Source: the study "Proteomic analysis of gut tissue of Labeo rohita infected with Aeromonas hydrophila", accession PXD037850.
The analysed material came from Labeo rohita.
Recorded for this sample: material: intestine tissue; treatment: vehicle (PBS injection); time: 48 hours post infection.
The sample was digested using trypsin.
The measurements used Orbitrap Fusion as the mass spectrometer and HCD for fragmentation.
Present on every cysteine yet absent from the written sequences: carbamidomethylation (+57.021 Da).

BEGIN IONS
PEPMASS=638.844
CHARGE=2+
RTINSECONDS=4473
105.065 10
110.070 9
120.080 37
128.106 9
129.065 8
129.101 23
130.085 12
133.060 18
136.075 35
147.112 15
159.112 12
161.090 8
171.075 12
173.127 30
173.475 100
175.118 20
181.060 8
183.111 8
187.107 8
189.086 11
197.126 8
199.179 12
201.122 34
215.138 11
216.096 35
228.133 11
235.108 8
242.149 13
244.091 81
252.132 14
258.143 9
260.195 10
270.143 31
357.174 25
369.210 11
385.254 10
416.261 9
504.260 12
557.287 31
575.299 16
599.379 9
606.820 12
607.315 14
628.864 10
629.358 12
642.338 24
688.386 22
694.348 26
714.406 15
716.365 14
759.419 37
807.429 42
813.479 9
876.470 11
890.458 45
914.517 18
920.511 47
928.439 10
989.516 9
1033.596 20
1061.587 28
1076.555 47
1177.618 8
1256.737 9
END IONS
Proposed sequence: VTSVMAIADELK [0.99]
PTMs: none; Monoisotopic mass: 1275.6744 Da; Explained intensity: 30%; Bonds covered: 8 of 11; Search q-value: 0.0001; Protein match: WD repeat-containing 47-like protein (ROHU_012708, A0A498LAM7); Residues: 183-194; Protein's organism: Labeo rohita; Order taken from the database: V1-T2, S3-V4, D9-E10
Interpreted peaks:
* 1076.555 = y10
* 890.458 = y8
* 759.419 = y7
* 201.122 = b2
* 270.143 = b3-H2O
* 557.287 = y5-H2O
* 173.127 = a2
* 129.101 = y1-H2O
* 688.386 = y6
* 575.299 = y5
* 147.112 = y1
* 504.260 = y4
* 130.085 = y1-NH3
* 369.210 = b4-H2O
* 260.195 = y2
* 183.111 = b2-H2O